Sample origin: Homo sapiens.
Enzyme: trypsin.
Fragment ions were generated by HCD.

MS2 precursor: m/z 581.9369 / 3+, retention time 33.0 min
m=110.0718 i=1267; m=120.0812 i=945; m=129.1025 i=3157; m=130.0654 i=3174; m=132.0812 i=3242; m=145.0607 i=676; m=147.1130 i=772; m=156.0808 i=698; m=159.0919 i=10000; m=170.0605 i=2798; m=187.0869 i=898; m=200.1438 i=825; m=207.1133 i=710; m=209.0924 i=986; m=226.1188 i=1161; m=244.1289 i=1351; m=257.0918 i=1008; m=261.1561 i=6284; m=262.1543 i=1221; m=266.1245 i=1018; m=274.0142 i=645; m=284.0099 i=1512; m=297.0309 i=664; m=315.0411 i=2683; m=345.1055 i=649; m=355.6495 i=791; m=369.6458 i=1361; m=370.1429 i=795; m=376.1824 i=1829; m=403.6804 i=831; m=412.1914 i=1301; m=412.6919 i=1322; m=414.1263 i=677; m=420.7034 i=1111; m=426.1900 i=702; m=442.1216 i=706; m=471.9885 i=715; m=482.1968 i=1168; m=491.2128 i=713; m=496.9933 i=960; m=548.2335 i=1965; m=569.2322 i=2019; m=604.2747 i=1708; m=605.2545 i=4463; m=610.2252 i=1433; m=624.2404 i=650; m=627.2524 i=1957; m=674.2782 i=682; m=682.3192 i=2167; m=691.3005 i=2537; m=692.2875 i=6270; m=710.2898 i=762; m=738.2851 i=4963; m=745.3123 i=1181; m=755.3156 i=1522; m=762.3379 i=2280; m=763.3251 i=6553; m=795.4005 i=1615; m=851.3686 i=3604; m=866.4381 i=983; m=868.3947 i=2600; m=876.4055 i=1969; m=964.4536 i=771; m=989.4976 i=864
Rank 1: WSTDHQLLASGGN(deam)DNK 99%
Modified residues: deamidation on N13 | Calculated mass: 1742.7860 Da | Precursor mass error: +1.6 ppm | Bond coverage: 11 of 15 | From protein: Fizzy-related protein homolog (FZR1, Q9UM11) | Location: 321-336 | Taxon: Homo sapiens | Precursor neutral mass: 1742.789 Da | Order not fixed by the main ion series: W1-H5
Matched peaks: [(147.11, "y1"), (261.16, "y2"), (376.18, "y3"), (491.21, "y4"), (548.23, "y5"), (605.25, "y6"), (692.29, "y7"), (763.33, "y8"), (876.41, "y9"), (989.50, "y10"), (627.25, "b5"), (755.32, "b6"), (868.39, "b7"), (129.10, "y1-H2O"), (244.13, "y2-NH3"), (674.28, "y7-H2O"), (745.31, "y8-H2O"), (738.29, "b6-NH3"), (369.65, "b6-NH3²⁺"), (851.37, "b7-NH3"), (426.19, "b7-NH3²⁺"), (964.45, "b8-NH3"), (145.06, "int SG"), (266.12, "int HQ"), (345.11, "int N(deam)DN"), (110.07, "immonium H"), (159.09, "immonium W")]